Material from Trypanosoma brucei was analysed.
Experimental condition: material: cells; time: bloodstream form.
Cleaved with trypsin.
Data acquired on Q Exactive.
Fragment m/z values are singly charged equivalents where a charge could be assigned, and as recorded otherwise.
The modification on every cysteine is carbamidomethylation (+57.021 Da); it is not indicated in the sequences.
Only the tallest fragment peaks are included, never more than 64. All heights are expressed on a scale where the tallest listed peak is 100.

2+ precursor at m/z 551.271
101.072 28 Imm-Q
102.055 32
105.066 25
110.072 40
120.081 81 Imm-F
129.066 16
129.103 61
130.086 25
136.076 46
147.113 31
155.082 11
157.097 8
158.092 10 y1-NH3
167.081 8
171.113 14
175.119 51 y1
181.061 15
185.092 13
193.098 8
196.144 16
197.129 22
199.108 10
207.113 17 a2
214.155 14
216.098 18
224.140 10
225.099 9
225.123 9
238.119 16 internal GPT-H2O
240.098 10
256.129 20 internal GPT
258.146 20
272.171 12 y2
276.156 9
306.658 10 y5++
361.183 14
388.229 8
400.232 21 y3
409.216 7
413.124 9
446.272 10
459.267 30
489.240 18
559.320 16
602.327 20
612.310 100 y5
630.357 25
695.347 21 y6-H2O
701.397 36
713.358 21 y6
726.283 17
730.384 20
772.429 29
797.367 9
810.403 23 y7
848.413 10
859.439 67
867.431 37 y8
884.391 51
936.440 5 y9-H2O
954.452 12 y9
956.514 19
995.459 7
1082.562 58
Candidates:
1. FSGPTPDQPR (0.99)
Modifications: none
Elemental formula: C48H72N14O16
Matched intensity: 33%
Bond coverage: 8 of 9
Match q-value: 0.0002
From protein: 30S Ribosomal protein S17, putative (Tb09.211.2580, Q38DP8)
Species: Trypanosoma brucei
Observed mass: 1100.527 Da